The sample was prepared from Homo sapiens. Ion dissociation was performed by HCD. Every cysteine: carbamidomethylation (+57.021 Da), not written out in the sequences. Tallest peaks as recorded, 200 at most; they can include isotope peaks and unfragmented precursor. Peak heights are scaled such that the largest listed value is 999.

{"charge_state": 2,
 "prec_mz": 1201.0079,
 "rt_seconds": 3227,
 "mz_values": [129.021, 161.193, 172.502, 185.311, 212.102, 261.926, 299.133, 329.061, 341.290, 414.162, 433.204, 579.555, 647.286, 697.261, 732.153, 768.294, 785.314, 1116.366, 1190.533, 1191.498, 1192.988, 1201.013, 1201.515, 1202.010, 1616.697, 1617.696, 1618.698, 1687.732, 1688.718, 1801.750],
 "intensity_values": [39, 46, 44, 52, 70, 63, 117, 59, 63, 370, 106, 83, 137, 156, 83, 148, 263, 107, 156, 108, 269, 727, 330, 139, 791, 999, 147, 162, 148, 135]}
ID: PNSDWNAPAEEWGNWVDEER
Certainty: probable
Modified residues: none
Molecular formula: C105H141N29O37
Error: -1.3 ppm
Species: Homo sapiens
Observed mass: 2400.001 Da
Residues whose order the peaks leave open: P1-N2, P8-E11, W12-W15, V16-D17, E18-R20
Annotated peaks:
212.102	b2
299.133	b3
414.162	b4
433.204	y3
647.286	y5
697.261	b6-NH3
768.294	b7-NH3
785.314	b7
1190.533	y9
1201.013	p²⁺
1201.515	p²⁺ 13C
1202.010	p²⁺ 13C2
1616.697	y13
1617.696	y13 13C
1618.698	y13 13C2
1687.732	y14
1801.750	y15